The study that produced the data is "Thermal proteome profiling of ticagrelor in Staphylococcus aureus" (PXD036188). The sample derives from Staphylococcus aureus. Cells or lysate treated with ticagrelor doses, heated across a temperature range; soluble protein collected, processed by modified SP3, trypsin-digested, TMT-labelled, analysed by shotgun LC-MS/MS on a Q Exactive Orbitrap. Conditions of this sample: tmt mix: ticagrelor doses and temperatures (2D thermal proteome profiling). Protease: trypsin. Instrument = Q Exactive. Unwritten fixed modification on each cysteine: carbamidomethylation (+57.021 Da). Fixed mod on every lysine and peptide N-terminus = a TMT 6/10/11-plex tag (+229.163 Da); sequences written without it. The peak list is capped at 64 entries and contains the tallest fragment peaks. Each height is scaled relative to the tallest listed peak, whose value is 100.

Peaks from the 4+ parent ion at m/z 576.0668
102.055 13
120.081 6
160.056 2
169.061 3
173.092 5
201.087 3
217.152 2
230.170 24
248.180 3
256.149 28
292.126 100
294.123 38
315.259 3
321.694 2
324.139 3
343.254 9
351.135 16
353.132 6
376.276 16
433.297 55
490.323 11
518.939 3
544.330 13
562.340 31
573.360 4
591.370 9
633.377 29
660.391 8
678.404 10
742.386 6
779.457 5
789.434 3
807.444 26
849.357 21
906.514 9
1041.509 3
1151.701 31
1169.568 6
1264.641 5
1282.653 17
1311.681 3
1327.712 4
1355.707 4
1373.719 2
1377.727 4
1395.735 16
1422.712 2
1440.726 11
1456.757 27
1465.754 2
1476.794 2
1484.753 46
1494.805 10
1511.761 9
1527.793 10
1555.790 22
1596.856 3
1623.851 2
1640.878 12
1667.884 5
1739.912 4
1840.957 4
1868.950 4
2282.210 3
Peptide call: LFTSEVILQGEAIAEGK, carrying a calcium ion in place of two protons (+37.947 Da) at an undetermined site (confidence 90%)
Neutral mass: 2300.238 Da
Assignments: immonium E (102.055), immonium F (120.081), int AE-CO (173.092), int AE (201.087), y_2²⁺ (217.152), cleaved tag (230.170), a_1 (315.259), b_1 (343.254), y_1 (376.276), y_2 (433.297), b_2 (490.323), y_3-H2O (544.330), y_3 (562.340), b_3-H2O (573.360), b_3 (591.370), y_4 (633.377), b_4-H2O (660.391), b_4 (678.404), b_5-H2O (789.434), b_5 (807.444), b_6 (906.514), y_8 (1041.509), y_9 (1169.568), y_10-H2O (1264.641), y_10 (1282.653), y_11-H2O (1377.727), y_11 (1395.735), a_11 (1456.757), y_12-H2O (1476.794), b_11 (1484.753), y_12 (1494.805), a_12 (1527.793), b_12 (1555.790), y_13 (1623.851), b_14 (1739.912), a_15 (1840.957), b_15 (1868.950)